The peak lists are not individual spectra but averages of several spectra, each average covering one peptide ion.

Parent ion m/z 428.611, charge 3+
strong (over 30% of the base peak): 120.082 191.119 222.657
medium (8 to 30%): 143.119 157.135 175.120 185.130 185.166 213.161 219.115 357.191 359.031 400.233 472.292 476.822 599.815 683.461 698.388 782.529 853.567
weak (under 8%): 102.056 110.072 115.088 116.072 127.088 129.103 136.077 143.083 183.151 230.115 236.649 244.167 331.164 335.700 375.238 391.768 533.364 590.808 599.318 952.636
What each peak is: 244.167 [y2]; 683.461 [y6]; 782.529 [y7]; 391.768 [y7(2+)]; 853.567 [y8]; 952.636 [y9]; 476.822 [y9(2+)]; 533.364 [y10(2+)]; 219.115 [b2]; 129.103 [y1-H2O]; 191.119 [a2]; 157.135 [internal AI-CO]; 185.130 [internal AI]; 185.166 [internal IV-CO]; 213.161 [internal IV]; 120.082 [imm(F)]
Rank 1: FAIVAVGLRLPK - almost certain
Mods: none
Bond coverage: 6 of 11
Protein's organism: Escherichia coli

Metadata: The origin of the sample is Escherichia coli. MS/MS fragmentation: HCD.